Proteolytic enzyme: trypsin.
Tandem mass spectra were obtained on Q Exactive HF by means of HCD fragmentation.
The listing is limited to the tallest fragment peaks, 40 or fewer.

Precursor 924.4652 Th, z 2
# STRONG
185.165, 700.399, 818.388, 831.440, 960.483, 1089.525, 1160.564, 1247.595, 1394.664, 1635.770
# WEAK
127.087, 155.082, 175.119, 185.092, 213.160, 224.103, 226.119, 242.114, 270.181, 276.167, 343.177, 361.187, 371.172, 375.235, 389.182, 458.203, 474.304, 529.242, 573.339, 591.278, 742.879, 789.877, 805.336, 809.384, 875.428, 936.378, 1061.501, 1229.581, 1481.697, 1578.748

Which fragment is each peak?
175.119 [y1]; 276.167 [y2]; 375.235 [y3]; 474.304 [y4]; 700.399 [y6]; 831.440 [y7]; 960.483 [y8]; 1089.525 [y9]; 1160.564 [y10]; 1247.595 [y11]; 1394.664 [y12]; 1481.697 [y13]; 1578.748 [y14]; 789.877 [y14(2+)]; 1635.770 [y15]; 818.388 [y15(2+)]; 213.160 [b2]; 270.181 [b3]; 1229.581 [y11-18]; 809.384 [y15-18(2+)]; 185.165 [a2]; 127.087 [int GP-28]; 155.082 [int GP]; 185.092 [int PS]; 224.103 [int GPS-18]; 242.114 [int GPS]; 389.182 [int GPSF]

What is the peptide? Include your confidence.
{"VIGPSFSAEEMPEVVTR": "99%"}

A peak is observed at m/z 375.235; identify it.
The ion y3 accounts for m/z 375.235: the last 3 residues (VTR), charge 1+.

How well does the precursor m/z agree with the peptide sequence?
The computed m/z is 924.4640; the error is therefore +1.3 ppm.